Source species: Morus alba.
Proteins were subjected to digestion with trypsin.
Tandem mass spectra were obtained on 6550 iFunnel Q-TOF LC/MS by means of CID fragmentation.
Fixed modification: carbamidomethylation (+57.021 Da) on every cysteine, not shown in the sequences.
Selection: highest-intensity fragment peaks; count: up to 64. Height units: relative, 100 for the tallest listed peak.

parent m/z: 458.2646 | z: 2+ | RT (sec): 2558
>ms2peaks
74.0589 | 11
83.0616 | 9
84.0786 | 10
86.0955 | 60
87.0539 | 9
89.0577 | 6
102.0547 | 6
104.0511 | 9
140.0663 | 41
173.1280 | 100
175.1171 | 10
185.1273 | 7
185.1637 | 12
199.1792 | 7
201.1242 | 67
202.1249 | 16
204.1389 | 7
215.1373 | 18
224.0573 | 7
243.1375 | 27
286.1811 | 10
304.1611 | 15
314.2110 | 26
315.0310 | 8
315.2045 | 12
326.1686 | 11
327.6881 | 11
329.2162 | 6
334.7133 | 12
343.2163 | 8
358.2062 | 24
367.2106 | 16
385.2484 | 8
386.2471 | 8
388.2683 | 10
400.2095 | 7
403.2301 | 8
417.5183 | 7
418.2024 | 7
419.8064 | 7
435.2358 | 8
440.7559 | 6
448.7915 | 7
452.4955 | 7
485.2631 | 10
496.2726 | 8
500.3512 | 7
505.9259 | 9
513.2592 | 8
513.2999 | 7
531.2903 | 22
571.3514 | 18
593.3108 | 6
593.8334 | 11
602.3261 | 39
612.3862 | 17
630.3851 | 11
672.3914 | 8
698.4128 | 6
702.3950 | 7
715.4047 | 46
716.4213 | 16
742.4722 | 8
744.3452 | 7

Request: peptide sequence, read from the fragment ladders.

Precursor (2+) at m/z 458.2646: neutral mass 914.515 Da.

y ladder as read from the C-terminus, with water plus a proton (19.018) as the base:
y1 175.1171: +156.0993 = R
y2 304.1611: +129.0440 = E
y3 403.2301: +99.0690 = V
y4 531.2903: +128.0602 = Q
y5 602.3261: +71.0358 = A
y6 715.4047: +113.0786 = L/I
Last y ion to MH+: 200.12 = a gap consistent with L/I + S, or T + V

The b-ion series, read from the N-terminus, with a start of 1.007 (one proton):
b2 201.1242: +200.1169 = a gap consistent with L/I + S, or T + V
b3 314.2110: +113.0868 = L/I
b4 385.2484: +71.0374 = A
b5 513.2999: +128.0515 = Q
From the last b ion up to MH+ less water: 384.21 = a gap (residues unknown)

So far the sequence reads [gap 200.1169]LAQVER, with masses in place of the unread parts. Mass does not tell L from I, so L stands for either.

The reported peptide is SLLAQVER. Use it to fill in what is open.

Gap 200.1169 -> SL (200.116)
Peptide mass: 914.519 Da (calculated).

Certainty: 99%
Labelled peaks:
86.0955	Imm-L/I
102.0547	Imm-E
173.1280	a2
175.1171	y1
185.1273	internal-LA
201.1242	b2
304.1611	y2
314.2110	b3
358.2062	y6^2
385.2484	b4
403.2301	y3
496.2726	b5-NH3
513.2999	b5
531.2903	y4
602.3261	y5
715.4047	y6